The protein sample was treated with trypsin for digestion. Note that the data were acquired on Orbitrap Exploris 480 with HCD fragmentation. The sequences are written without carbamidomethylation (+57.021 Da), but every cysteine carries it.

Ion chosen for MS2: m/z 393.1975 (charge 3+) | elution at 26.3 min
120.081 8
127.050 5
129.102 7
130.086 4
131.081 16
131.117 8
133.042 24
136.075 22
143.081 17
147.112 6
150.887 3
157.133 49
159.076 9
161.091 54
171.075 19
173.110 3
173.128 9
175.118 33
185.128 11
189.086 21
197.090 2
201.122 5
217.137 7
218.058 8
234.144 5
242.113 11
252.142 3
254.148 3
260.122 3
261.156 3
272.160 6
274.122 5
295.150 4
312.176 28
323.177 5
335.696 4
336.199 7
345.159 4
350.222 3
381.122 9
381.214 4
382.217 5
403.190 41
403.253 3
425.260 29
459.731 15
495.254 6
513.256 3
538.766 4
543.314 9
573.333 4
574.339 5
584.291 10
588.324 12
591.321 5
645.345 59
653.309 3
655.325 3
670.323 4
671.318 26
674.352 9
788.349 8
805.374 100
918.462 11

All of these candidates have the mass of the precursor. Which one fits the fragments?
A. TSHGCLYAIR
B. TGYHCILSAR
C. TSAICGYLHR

TSAICGYLHR, labeled C. The number of matched b and y ions is 4 for A, 3 for B and 14 for C.

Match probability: 0.99
Explained peaks: 805.37 (y6), 645.35 (y5), 161.09 (a2), 157.13 (internal-AI-CO), 403.19 (y6++), 175.12 (y1), 425.26 (y3), 312.18 (y2), 133.04 (imm C(cam)), 136.08 (imm Y), 189.09 (b2), 171.08 (b2-H2O), 131.08 (internal-SA-CO), 459.73 (y7++), 588.32 (y4), 918.46 (y7), 185.13 (internal-AI), 242.11 (b3-H2O), 381.12 (internal-CGY), 159.08 (internal-SA), 218.06 (internal-CG), 788.35 (y6-NH3), 495.25 (y8++), 272.16 (internal-SAI), 274.12 (internal-IC), 323.18 (y5++), 345.16 (internal-AIC), 295.15 (y2-NH3), 538.77 (y9++), 254.15 (internal-SAI-H2O), 260.12 (b3)